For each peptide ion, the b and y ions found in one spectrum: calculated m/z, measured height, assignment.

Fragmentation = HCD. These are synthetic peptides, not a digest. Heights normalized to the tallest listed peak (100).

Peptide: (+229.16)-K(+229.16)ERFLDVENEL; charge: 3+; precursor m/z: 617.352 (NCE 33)
132.10=23% y1,
261.14=4% y2,
294.22=1% b1++,
358.74=3% b2++,
375.19=3% y3,
436.79=3% b3++,
510.32=1% b4++,
566.87=6% b5++,
624.38=85% b6++,
673.91=19% b7++,
738.43=86% b8++,
795.46=100% b9++,
859.98=47% b10++

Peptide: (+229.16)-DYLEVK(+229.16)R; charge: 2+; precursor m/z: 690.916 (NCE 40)
175.12=83% y1,
345.20=100% b1,
437.29=7% y5++,
508.26=52% b2,
518.82=61% y6++,
532.38=9% y2,
603.86=18% b6++,
621.34=35% b3,
631.45=35% y3,
750.39=79% b4,
760.49=11% y4,
849.46=32% b5,
873.57=16% y5,
1036.64=61% y6

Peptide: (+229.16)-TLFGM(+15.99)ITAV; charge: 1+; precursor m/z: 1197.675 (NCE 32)
189.12=1% y2,
290.17=2% y3,
331.22=57% b1,
444.30=100% b2,
591.37=93% b3,
648.39=78% b4,
795.43=66% b5,
908.51=32% b6,
1009.56=24% b7,
1080.60=16% b8

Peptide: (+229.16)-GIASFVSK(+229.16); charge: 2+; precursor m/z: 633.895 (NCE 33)
287.19=58% b1,
376.28=60% y1,
400.28=100% b2,
463.31=85% y2,
471.31=69% b3,
558.34=54% b4,
562.38=53% y3,
705.41=49% b5,
709.44=40% y4,
796.48=67% y5,
804.48=50% b6,
867.51=79% y6,
891.51=22% b7,
980.60=12% y7

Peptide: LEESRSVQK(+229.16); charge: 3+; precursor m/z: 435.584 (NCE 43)
243.13=24% b2,
376.28=77% y1,
467.29=100% y6++,
504.33=66% y2,
531.81=100% y7++,
596.33=72% y8++,
603.40=27% y3,
690.43=36% y4

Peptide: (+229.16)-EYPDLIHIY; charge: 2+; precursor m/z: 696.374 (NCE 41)
295.17=2% y2,
359.21=18% b1,
432.22=4% y3,
522.28=28% b2,
619.33=1% b3,
734.36=100% b4,
847.44=56% b5,
960.52=22% b6

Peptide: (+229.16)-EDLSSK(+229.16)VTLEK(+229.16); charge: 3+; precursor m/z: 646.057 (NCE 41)
359.21=26% b1,
376.28=50% y1,
474.24=100% b2,
505.32=30% y2,
559.83=32% b6++,
587.32=20% b3,
588.39=4% y6++,
609.36=16% b7++,
618.40=25% y3,
631.91=9% y7++,
659.88=20% b8++,
674.36=19% b4,
716.43=9% b9++,
719.45=45% y4,
731.97=24% y9++,
761.39=11% b5,
780.95=14% b10++,
789.48=10% y10++,
818.52=21% y5,
1118.65=4% b6,
1217.71=1% b7,
1318.76=1% b8

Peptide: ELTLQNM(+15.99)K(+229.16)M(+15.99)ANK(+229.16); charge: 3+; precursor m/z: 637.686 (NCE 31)
243.13=14% b2,
344.18=29% b3,
376.28=57% y1,
490.32=43% y2,
533.33=43% y5++,
561.36=29% y3,
602.33=43% b8++,
606.85=29% y6++,
663.87=100% y7++,
708.39=29% y4,
727.90=71% y8++,
784.44=29% y9++,
834.96=29% y10++

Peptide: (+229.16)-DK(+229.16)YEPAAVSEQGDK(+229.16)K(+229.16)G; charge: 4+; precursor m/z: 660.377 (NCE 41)
345.20=27% b1,
351.73=16% b2++,
395.78=67% y3++,
433.26=17% b3++,
453.29=3% y4++,
481.81=12% y5++,
497.78=100% b4++,
545.83=18% y6++,
546.31=32% b5++,
581.83=57% b6++,
610.36=10% y7++,
617.35=57% b7++,
653.87=26% y8++,
666.88=19% b8++,
702.46=5% b2,
703.41=11% y9++,
710.40=11% b9++,
738.92=11% y10++,
765.44=7% y15+++,
774.44=6% y11++,
790.56=9% y3,
822.97=21% y12++,
838.95=2% b11++,
865.52=5% b3,
887.49=2% y13++,
905.58=1% y4,
924.97=2% b13++,
962.60=6% y5,
969.02=1% y14++,
994.56=12% b4,
1090.66=3% y6,
1091.61=2% b5,
1162.65=8% b6,
1219.70=2% y7,
1233.69=4% b7,
1306.74=5% y8,
1332.76=3% b8,
1405.81=1% y9

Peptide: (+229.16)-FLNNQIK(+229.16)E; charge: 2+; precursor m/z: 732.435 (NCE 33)
377.24=100% b1,
490.32=40% b2,
505.32=52% y2,
604.37=21% b3,
618.40=46% y3,
658.91=66% b7++,
718.41=39% b4,
746.46=20% y4,
846.47=41% b5,
860.50=38% y5,
959.55=35% b6,
974.55=44% y6,
1087.63=57% y7

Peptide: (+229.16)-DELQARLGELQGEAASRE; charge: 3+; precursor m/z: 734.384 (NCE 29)
148.06=10% y1,
304.16=5% y2,
345.20=57% b1,
391.19=14% y3,
462.23=14% y4,
471.76=62% b6++,
474.24=52% b2,
528.31=10% b7++,
533.27=81% y5,
556.82=10% b8++,
587.32=29% b3,
621.34=100% b9++,
662.31=10% y6,
677.88=43% b10++,
708.37=10% y13++,
715.38=62% b4,
719.33=67% y7,
741.91=48% b11++,
743.88=14% y14++,
770.42=29% b12++,
786.42=14% b5,
807.91=10% y15++,
834.94=90% b13++,
847.39=29% y8,
864.46=48% y16++,
870.46=43% b14++,
905.98=38% b15++,
928.98=52% y17++,
949.49=19% b16++,
960.47=33% y9,
1089.52=5% y10,
1146.54=19% y11,
1259.62=14% y12